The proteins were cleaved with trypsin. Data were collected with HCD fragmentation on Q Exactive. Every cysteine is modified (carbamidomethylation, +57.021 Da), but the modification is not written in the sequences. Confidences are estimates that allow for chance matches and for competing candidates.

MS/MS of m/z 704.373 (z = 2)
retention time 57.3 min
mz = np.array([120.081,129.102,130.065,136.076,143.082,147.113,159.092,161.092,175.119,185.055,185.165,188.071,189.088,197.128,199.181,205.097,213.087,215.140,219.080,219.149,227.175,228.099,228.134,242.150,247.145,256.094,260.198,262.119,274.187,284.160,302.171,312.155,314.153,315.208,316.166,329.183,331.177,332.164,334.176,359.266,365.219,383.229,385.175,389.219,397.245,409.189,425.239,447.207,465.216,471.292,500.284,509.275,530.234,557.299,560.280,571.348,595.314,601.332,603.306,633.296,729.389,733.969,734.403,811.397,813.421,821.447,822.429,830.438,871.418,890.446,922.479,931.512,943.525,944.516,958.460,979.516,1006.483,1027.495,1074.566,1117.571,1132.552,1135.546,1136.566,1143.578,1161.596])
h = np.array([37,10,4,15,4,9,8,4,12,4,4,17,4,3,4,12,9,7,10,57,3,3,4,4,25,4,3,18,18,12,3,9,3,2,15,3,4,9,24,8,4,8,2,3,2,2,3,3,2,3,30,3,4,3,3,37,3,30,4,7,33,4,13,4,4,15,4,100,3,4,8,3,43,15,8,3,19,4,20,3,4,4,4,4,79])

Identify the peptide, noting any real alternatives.
FVSMLTQTPEVR
Confidence: 0.90

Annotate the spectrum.
830.438 [y7], 1161.596 [y10], 219.149 [a2], 943.525 [y8], 120.081 [imm F], 729.389 [y6], 601.332 [y5], 500.284 [y4], 247.145 [b2], 334.176 [b3], 1074.566 [y9], 274.187 [y2], 316.166 [b3-H2O], 175.119 [y1], 219.080 [internal SM], 332.164 [internal SML], 215.140 [internal LT], 1143.578 [y10-H2O], 890.446 [b8-H2O], 197.128 [internal LT-H2O], 447.207 [b4-H2O], 314.153 [internal SML-H2O], 465.216 [b4]

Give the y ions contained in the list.
y1, y2, y4, y5, y6, y7, y8, y9 and y10.

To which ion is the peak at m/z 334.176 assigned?
The signal at m/z 334.176 corresponds to b3, namely the first 3 residues (FVS), charge 1+.

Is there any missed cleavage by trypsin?
None present.

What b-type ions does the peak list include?
b2, b3 and b4.